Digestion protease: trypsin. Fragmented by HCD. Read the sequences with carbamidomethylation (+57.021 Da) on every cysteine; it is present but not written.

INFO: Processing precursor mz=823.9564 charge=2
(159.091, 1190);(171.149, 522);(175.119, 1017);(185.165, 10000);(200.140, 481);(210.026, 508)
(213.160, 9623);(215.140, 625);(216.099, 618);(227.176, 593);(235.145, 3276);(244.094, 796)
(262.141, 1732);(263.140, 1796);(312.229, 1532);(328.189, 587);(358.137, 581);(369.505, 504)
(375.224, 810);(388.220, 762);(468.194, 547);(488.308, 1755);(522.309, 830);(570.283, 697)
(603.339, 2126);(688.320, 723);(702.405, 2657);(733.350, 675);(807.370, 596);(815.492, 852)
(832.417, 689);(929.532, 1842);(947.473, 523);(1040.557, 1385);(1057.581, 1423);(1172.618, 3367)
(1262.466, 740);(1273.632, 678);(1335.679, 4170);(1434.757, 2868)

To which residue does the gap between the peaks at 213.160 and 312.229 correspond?
The difference is 99.069, which corresponds to valine (V), residue mass 99.068.

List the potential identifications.
IVVYDQNIVDLIDK
Chance of being right: 99%

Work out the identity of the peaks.
185.165 [a2] | 213.160 [b2] | 1335.679 [y11] | 1172.618 [y10] | 235.145 [internal-VY-CO] | 1434.757 [y12] | 702.405 [y6] | 603.339 [y5] | 929.532 [y8] | 263.140 [internal-VY] | 488.308 [y4] | 262.141 [y2] | 312.229 [b3] | 1057.581 [y9] | 1040.557 [y9-NH3] | 815.492 [y7] | 375.224 [y3] | 244.094 [internal-DQ] | 832.417 [b7] | 216.099 [internal-DQ-CO] | 227.176 [internal-LI] | 328.189 [internal-IVD] | 358.137 [internal-DQN]

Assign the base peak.
You are looking at a2 at m/z 185.165, which corresponds to the first 2 residues (IV), charge 1+, minus CO.